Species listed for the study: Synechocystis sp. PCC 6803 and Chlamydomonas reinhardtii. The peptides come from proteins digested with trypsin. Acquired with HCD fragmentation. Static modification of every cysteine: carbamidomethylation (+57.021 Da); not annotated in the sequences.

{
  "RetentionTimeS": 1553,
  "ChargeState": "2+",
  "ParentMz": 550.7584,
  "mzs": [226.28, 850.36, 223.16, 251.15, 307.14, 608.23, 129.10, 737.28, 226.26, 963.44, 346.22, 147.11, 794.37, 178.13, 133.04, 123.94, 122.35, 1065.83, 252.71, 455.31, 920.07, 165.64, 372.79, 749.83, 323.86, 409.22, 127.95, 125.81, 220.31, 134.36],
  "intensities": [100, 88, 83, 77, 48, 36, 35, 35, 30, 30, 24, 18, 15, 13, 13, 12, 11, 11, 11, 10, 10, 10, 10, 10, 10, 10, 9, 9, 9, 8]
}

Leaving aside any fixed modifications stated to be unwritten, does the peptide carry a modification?
No, none to report.

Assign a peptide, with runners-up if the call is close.
1. HLLEGEDCK (90%)

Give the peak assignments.
* 850.36 = y7
* 223.16 = a2
* 251.15 = b2
* 307.14 = y2
* 608.23 = y5
* 129.10 = y1-H2O
* 737.28 = y6
* 963.44 = y8
* 346.22 = b3-H2O
* 147.11 = y1
* 794.37 = b7
* 133.04 = imm. C(cam)

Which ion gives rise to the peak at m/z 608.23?
The peak at m/z 608.23 is assigned to y5, which represents the last 5 residues (GEDCK), charge 1+.

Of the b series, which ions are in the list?
b2 and b7.

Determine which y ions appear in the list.
y1, y2, y5, y6, y7 and y8.